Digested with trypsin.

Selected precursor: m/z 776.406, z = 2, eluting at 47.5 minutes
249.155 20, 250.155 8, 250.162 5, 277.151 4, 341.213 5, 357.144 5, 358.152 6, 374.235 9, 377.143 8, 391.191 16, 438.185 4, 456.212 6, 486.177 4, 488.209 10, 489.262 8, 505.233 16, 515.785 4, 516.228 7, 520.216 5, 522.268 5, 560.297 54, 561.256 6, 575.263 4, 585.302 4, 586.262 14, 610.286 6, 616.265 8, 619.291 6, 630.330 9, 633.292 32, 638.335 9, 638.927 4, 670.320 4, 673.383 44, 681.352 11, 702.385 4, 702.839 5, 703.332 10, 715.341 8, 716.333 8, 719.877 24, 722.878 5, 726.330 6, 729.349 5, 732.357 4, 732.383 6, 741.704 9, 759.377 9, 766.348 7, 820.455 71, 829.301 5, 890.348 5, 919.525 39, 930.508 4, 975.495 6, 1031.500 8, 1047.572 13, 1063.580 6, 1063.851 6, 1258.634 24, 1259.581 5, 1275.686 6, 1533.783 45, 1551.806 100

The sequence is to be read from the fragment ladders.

The precursor at m/z 776.406, charge 2+, has a neutral mass of 1550.797 Da.

y series read C-terminus first; origin at water plus a proton (19.018):
y? 374.235: +355.217 = residues not identified by this step
y? 489.262: +115.027 = D
y? 560.297: +71.035 = A
y? 673.383: +113.086 = L/I
y? 820.455: +147.072 = F
y? 919.525: +99.070 = V
y? 1047.572: +128.047 = Q
Gap between the last y ion and the whole peptide (MH+): 504.23 = residues not identified by this step

b series, N-terminal residue first, counted from a proton (1.007):
b2 277.151: +276.144 = maybe L/I + Y; order not shown
b3 391.191: +114.040 = N
b4 505.233: +114.042 = N
b5 633.292: +128.059 = Q
b6 732.357: +99.065 = V

Combined: {276.144}NNQVFLAD{355.217}. These steps give only the mass of each gap. Read L as L or I.

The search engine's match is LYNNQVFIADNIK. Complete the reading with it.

LY weighs 276.147, for the gap of 276.144.
NIK weighs 355.222, for the gap of 355.217.
Calculated mass 1550.809 Da; observed 1550.797 Da.

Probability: 99%
Ion assignments:
| m/z | ion |
|---|---|
| 249.155 | a2+ |
| 277.151 | b2+ |
| 374.235 | y3+ |
| 391.191 | b3+ |
| 456.212 | int(NNQV) |
| 488.209 | b4-NH3+ |
| 489.262 | y4+ |
| 505.233 | b4+ |
| 515.785 | y9-NH3++ |
| 560.297 | y5+ |
| 616.265 | b5-NH3+ |
| 633.292 | b5+ |
| 638.335 | y11++ |
| 673.383 | y6+ |
| 715.341 | b6-NH3+ |
| 719.877 | y12++ |
| 732.357 | b6+ |
| 820.455 | y7+ |
| 919.525 | y8+ |
| 975.495 | b8-NH3+ |
| 1047.572 | y9+ |
| 1258.634 | y11-NH3+ |
| 1275.686 | y11+ |
| 1551.806 | precursor+ |